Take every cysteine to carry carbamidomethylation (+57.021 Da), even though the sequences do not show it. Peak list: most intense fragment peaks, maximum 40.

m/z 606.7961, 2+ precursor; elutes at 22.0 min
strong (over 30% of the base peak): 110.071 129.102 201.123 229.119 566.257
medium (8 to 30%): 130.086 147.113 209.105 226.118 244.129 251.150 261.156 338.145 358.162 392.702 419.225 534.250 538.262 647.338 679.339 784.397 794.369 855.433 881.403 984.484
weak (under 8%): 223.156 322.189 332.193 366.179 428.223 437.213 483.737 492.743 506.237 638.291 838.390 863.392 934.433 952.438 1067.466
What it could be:
1. DLEAHIDSANK (99%)
Modifications: none
Molecular formula: C50H81N15O20
Calculated monoisotopic mass: 1211.5782 Da
Share of listed intensity explained: 94%
Neutral mass: 1211.578 Da
Residues whose order the peaks leave open: D1-L2
Labelled peaks:
immonium H 110.071
y1-H2O 129.102
y1-NH3 130.086
y1 147.113
a2 201.123
int(AH) 209.105
int(HI-CO) 223.156
b2 229.119
y2-NH3 244.129
int(HI) 251.150
y2 261.156
int(AHI) 322.189
y3 332.193
int(EAH) 338.145
b3 358.162
int(HID) 366.179
y7 2+ 392.702
y4 419.225
y8 2+ 428.223
int(AHID) 437.213
y9-H2O 2+ 483.737
y9 2+ 492.743
y5 534.250
a5 538.262
b5 566.257
y6 647.338
b6 679.339
y7 784.397
b7 794.369
y8 855.433
b8-H2O 863.392
b8 881.403
b9-H2O 934.433
b9 952.438
y9 984.484

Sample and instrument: Biological source: Homo sapiens. Conditions of this sample: strain: U2OS; material: cells; genotype: TMEM55B wild type-GFP expression (adenovirus); treatment: sodium arsenite; dose: 300 µM; time: 2 h; extract: GFP pull-down, gel band, chymotrypsin digest. Spectra were recorded on Orbitrap Fusion Lumos using HCD fragmentation.